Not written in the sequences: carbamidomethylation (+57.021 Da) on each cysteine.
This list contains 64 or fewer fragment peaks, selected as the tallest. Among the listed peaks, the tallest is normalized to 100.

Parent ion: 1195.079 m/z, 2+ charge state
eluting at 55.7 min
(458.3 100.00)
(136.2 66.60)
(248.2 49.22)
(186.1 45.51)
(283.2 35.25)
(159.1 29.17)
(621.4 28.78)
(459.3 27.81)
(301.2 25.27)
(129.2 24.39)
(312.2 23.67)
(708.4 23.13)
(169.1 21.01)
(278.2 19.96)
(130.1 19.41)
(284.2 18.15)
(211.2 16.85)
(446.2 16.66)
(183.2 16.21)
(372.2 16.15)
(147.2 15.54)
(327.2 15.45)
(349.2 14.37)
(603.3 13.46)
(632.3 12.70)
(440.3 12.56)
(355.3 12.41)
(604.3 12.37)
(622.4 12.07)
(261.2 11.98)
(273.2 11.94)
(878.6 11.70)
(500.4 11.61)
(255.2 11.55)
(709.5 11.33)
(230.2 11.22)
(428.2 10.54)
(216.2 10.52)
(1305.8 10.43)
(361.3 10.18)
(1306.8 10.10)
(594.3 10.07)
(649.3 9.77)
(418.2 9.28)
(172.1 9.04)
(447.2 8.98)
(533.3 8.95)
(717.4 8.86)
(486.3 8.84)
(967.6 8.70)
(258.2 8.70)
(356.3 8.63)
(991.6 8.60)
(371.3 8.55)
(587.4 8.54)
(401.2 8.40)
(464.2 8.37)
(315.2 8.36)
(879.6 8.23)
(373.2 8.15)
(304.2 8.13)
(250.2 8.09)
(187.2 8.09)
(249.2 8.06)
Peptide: GQYNWNTGYGGAELGLSYPITK - very strong
Modifications: none; Elemental formula: C109H157N27O34; Monoisotopic mass: 2388.1386 Da; Matched intensity: 55%; Backbone bonds with an ion: 12 of 21; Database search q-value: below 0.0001; Protein: Phospholipase A1 (pldA, P0A922); Residues: 232-253; Stretches of unproven order: G1-Q2, N4-W5, N6-Y9, G10-E13, G15-L16
Ion assignments:
(458.3 100.00) y4
(136.2 66.60) Imm-Y
(248.2 49.22) y2
(186.1 45.51) b2
(283.2 35.25) n/a
(159.1 29.17) Imm-W
(621.4 28.78) y5
(459.3 27.81) y4+i
(301.2 25.27) n/a
(129.2 24.39) y1-18
(312.2 23.67) n/a
(708.4 23.13) y6
(169.1 21.01) b2-17
(278.2 19.96) n/a
(130.1 19.41) n/a
(284.2 18.15) n/a
(211.2 16.85) n/a
(446.2 16.66) b4-17
(183.2 16.21) n/a
(372.2 16.15) n/a
(147.2 15.54) y1
(327.2 15.45) n/a
(349.2 14.37) b3
(603.3 13.46) n/a
(632.3 12.70) b5-17
(440.3 12.56) y4-18
(355.3 12.41) n/a
(604.3 12.37) n/a
(622.4 12.07) y5+i
(261.2 11.98) n/a
(273.2 11.94) n/a
(878.6 11.70) y8
(500.4 11.61) n/a
(255.2 11.55) n/a
(709.5 11.33) y6+i
(230.2 11.22) y2-18
(428.2 10.54) n/a
(216.2 10.52) n/a
(1305.8 10.43) y13
(361.3 10.18) y3
(1306.8 10.10) y13+i
(594.3 10.07) n/a
(649.3 9.77) b5
(418.2 9.28) n/a
(172.1 9.04) n/a
(447.2 8.98) n/a
(533.3 8.95) n/a
(717.4 8.86) n/a
(486.3 8.84) n/a
(967.6 8.70) n/a
(258.2 8.70) n/a
(356.3 8.63) n/a
(991.6 8.60) y9
(371.3 8.55) n/a
(587.4 8.54) n/a
(401.2 8.40) n/a
(464.2 8.37) n/a
(315.2 8.36) n/a
(879.6 8.23) y8+i
(373.2 8.15) n/a
(304.2 8.13) n/a
(250.2 8.09) n/a
(187.2 8.09) n/a
(249.2 8.06) n/a

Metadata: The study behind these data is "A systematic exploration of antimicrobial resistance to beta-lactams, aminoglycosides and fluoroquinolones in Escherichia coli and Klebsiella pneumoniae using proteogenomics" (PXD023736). In terms of species, the sample is from Escherichia coli. Sample details: material: cell pellet; medium: Mueller-Hinton II broth; time: overnight culture. Digestion: trypsin. Measured on Orbitrap Fusion Lumos (HCD). Fragment tolerance: 0.5 m/z.